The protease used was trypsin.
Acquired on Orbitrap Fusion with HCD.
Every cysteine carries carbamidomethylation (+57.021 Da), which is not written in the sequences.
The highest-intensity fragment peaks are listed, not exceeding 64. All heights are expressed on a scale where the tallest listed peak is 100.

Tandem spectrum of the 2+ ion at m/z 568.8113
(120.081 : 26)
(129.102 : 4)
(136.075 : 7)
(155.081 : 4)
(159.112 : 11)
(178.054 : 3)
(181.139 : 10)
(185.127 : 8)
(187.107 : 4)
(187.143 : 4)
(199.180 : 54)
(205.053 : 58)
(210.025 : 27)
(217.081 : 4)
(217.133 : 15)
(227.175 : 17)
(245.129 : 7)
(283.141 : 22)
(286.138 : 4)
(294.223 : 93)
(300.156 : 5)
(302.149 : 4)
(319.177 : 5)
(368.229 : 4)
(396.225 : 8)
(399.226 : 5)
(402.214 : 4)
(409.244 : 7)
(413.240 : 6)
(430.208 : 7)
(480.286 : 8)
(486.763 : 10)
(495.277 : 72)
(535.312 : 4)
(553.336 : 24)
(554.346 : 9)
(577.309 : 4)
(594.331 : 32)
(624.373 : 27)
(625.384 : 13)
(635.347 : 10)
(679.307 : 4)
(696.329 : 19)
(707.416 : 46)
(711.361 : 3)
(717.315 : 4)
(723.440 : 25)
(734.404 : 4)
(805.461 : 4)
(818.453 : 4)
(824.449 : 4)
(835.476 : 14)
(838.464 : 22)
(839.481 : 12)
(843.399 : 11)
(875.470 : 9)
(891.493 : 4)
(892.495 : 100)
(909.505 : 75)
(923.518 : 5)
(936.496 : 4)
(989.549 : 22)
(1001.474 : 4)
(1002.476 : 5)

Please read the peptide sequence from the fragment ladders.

The 2+ precursor at m/z 568.8113 corresponds to a neutral mass of 1135.608 Da.

y series read C-terminus first; origin at water plus a proton (19.018):
y1 181.139: +162.121 = R(+6.02)
y2 294.223: +113.084 = L/I
y 480.286: +186.063 = maybe W, or A + D, or E + G; order not shown
y 594.331: +114.045 = N
y 707.416: +113.085 = L/I
y 835.476: +128.060 = Q
y 892.495: +57.019 = G
y 989.549: +97.054 = P
Last y ion to MH+: 147.07 = F

b-ion ladder, read starting at the N-terminus, from a single proton (1.007):
b2 245.129: +244.122 = maybe F + P, or L/I + M; order not shown
b3 302.149: +57.020 = G
b4 430.208: +128.059 = Q
b 843.399: +413.191 = a gap, left open
Step from the last b ion to MH+ less water: 275.21 = a gap, left open

The steps fix FPGQLN[186.063]LR[+6.0201], where a mass stands for residues that they leave open. L = Leu or Ile.

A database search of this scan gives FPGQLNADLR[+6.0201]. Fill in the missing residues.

The gap of 186.063 is AD, calculated 186.064.
The peptide's calculated mass is 1135.608 Da.

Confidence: high
Peaks accounted for:
- 120.081: F immonium
- 155.081: int. PG
- 181.139: y1
- 217.133: a2
- 245.129: b2
- 283.141: int. PGQ
- 294.223: y2
- 300.156: int. ADL
- 302.149: b3
- 396.225: int. PGQL
- 402.214: a4
- 430.208: b4
- 480.286: y4
- 486.763: y9-17^2
- 495.277: y9^2
- 577.309: y5-17
- 594.331: y5
- 707.416: y6
- 818.453: y7-17
- 835.476: y7
- 843.399: b8
- 875.470: y8-17
- 892.495: y8
- 989.549: y9